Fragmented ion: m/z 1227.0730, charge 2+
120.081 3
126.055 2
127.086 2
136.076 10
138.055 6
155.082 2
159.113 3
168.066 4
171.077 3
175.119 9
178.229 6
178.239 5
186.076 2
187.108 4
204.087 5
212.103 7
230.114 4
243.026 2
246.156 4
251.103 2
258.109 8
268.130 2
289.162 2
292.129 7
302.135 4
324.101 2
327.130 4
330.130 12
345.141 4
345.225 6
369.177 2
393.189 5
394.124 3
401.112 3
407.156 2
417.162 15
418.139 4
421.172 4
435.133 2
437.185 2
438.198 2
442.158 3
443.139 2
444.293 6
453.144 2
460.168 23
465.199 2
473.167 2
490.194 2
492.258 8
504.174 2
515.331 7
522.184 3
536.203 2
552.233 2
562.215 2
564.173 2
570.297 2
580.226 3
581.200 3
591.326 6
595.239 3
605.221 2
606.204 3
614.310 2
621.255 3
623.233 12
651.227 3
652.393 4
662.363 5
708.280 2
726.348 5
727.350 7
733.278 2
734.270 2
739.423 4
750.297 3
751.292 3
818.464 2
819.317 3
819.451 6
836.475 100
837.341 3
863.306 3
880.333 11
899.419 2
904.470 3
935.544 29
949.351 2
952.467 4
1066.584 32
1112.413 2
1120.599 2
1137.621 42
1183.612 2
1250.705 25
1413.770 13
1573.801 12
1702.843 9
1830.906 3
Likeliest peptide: [+43.0058]-SVDDYQEC[+57.0215]YLAMVPSHAVVAR, 0.80
Neutral mass: 2452.131 Da
Peak labels: 136.076 [immonium Y], 175.119 [y1], 212.103 [b2-H2O], 230.114 [b2], 246.156 [y2], 258.109 [QE internal], 292.129 [YQ internal], 324.101 [C[+57.0215]Y internal], 327.130 [b3-H2O], 330.130 [VDD internal], 345.141 [b3], 345.225 [y3], 393.189 [PSHA internal], 394.124 [DDY internal], 407.156 [DYQ internal], 418.139 [QEC[+57.0215] internal], 421.172 [YQE internal], 435.133 [EC[+57.0215]Y-H2O internal], 437.185 [C[+57.0215]YL internal], 442.158 [b4-H2O], 444.293 [y4], 453.144 [EC[+57.0215]Y internal], 460.168 [b4], 492.258 [PSHAV internal], 515.331 [y5], 522.184 [DDYQ internal], 536.203 [DYQE internal], 581.200 [YQEC[+57.0215] internal], 591.326 [PSHAVV internal], 595.239 [a5], 605.221 [b5-H2O], 623.233 [b5], 652.393 [y6], 733.278 [b6-H2O], 734.270 [b6-NH3], 739.423 [y7], 751.292 [b6], 818.464 [y8-H2O], 819.451 [y8-NH3], 836.475 [y8], 863.306 [b7-NH3], 880.333 [b7], 935.544 [y9], 1066.584 [y10], 1120.599 [y11-NH3], 1137.621 [y11], 1250.705 [y12], 1413.770 [y13], 1573.801 [y14], 1702.843 [y15], 1830.906 [y16]

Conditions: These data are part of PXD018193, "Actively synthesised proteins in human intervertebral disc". Organism: Homo sapiens. Conditions of this sample: material: annulus fibrosus; clinical group: adolescent idiopathic scoliosis (young, non-degenerated); treatment: ex vivo explant culture with heavy arginine and lysine in hypoxia (1% oxygen); time: 7 days; medium: arginine- and lysine-free alpha-MEM with 10% dialysed FBS, Arg6 and Lys4. Protease for the digest: trypsin. Instrument used: Orbitrap Fusion Lumos. Fragmentation used: HCD.